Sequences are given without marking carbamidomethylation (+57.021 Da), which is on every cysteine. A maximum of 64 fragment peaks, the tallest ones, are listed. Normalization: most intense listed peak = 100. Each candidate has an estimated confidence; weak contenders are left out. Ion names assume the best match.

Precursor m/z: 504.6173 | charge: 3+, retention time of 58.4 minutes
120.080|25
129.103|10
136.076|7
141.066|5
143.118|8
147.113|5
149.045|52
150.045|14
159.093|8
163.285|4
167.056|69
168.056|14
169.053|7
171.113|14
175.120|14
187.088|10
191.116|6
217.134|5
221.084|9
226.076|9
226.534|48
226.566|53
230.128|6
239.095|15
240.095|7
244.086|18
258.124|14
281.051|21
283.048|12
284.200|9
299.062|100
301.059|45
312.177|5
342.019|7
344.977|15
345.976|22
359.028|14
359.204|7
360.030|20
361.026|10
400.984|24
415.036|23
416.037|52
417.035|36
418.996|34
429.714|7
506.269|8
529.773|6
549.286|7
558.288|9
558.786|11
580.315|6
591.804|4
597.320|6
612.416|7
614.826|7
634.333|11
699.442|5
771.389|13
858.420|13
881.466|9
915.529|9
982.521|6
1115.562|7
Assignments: 175.120: y1 +R, 359.204: y3 +SP, 506.269: y4 +F, 634.333: y5 +Q, 771.389: y6 +H, 858.420: y7 +S, 429.714: y7(2+), 529.773: y9(2+) +TV, 1115.562: y10 +G, 558.288: y10(2+), 614.826: y11(2+) +L, 171.113: b2 +LG, 284.200: b3 +L, 549.286: y10-H2O(2+), 143.118: a2, 120.080: imm. F, 558.786: y10(2+) 13C
First choice: LGLLGTVSHQFSPR
ID confidence: fair, 70%
Lower-ranked matches: IGLLGTVSHQFSPR [speculative, 25%]
These differ only by I and L, which have the same mass.
Neutral mass: 1510.830 Da

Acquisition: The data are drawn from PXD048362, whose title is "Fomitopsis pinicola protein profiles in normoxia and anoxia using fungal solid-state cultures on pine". The sample material stems from Fomitopsis pinicola. Proteolysis was carried out with trypsin. Spectra were acquired on Orbitrap Exploris 480.